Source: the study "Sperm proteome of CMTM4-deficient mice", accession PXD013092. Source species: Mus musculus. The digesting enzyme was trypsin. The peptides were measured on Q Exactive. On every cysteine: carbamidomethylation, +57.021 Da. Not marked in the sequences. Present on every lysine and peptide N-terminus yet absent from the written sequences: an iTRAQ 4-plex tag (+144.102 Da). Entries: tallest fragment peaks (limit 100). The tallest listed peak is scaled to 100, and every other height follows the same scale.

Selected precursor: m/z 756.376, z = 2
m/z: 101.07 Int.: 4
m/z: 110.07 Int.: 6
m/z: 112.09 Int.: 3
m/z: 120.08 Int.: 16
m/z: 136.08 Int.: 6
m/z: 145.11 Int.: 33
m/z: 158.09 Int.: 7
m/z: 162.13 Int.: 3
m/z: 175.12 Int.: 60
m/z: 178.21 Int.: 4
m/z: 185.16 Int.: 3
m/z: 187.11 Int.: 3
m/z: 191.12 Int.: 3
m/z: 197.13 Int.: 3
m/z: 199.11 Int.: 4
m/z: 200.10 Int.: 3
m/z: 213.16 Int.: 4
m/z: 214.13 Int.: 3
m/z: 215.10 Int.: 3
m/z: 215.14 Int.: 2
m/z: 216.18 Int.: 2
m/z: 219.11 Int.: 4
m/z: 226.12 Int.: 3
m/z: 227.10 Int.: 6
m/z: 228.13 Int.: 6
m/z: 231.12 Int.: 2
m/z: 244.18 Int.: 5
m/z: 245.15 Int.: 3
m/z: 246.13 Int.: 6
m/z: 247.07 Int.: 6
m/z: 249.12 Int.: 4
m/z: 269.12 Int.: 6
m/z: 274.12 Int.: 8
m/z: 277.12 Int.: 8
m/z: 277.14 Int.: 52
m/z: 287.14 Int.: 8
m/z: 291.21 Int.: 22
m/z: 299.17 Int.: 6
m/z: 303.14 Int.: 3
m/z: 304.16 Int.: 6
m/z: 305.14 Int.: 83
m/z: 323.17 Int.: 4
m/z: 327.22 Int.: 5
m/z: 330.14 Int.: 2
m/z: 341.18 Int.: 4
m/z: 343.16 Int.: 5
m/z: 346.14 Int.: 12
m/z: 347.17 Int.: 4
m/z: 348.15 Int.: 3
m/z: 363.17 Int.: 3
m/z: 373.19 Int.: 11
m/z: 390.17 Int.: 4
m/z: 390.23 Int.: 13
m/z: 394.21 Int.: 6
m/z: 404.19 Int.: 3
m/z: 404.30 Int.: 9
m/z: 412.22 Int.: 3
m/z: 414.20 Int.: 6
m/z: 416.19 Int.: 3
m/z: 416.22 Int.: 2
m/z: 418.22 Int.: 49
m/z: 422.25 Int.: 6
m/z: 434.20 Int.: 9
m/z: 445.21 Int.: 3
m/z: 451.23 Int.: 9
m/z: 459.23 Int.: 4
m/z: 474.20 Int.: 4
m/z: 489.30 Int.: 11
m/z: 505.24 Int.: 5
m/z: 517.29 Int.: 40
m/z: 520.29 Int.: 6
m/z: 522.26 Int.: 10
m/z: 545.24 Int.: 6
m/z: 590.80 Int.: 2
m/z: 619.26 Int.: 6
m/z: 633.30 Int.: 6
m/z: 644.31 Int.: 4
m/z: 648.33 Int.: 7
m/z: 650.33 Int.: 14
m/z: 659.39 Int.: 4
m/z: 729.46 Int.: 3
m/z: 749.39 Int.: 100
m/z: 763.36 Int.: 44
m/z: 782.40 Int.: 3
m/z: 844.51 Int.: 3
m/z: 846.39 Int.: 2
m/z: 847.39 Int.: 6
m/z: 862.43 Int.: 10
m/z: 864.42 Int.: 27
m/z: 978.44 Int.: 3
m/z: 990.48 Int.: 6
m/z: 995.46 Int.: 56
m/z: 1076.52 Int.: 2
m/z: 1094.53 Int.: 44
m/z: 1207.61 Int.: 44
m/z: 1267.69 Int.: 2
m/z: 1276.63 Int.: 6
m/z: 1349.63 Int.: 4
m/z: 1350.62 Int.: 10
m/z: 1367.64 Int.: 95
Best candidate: CLVMDVQAFER (0.99)
Mods: only the fixed ones | Monoisotopic mass: 1510.7394 Da | Explained intensity: 74% | Backbone bonds with an ion: 10 of 10 | Precursor neutral mass: 1510.737 Da | Stretches of unproven order: none
Identified fragments:
  175.12 y1
  304.16 y2
  451.23 y3
  522.26 y4
  650.33 y5
  749.39 y6
  864.42 y7
  995.46 y8
  1094.53 y9
  1207.61 y10
  305.14 b1
  418.22 b2
  517.29 b3
  648.33 b4
  763.36 b5
  862.43 b6
  990.48 b7
  158.09 y1-NH3
  287.14 y2-NH3
  434.20 y3-NH3
  505.24 y4-NH3
  633.30 y5-NH3
  847.39 y7-NH3
  978.44 y8-NH3
  1076.52 y9-H2O
  277.14 a1
  390.23 a2
  489.30 a3
  185.16 internal LV-CO
  187.11 internal DV-CO
  191.12 internal AF-CO
  200.10 internal QA
  213.16 internal LV
  215.10 internal DV
  219.11 internal AF
  228.13 internal VQ
  231.12 internal VM
  247.07 internal MD
  249.12 internal FE-CO
  277.12 internal FE
  299.17 internal VQA
  330.14 internal AFE-H2O
  343.16 internal DVQ
  346.14 internal VMD
  347.17 internal QAF
  348.15 internal AFE
  414.20 internal DVQA
  445.21 internal VMDV
  459.23 internal LVMD
  474.20 internal MDVQ
  101.07 Q immonium
  112.09 R-NH3 immonium
  120.08 F immonium
  145.11 intact tag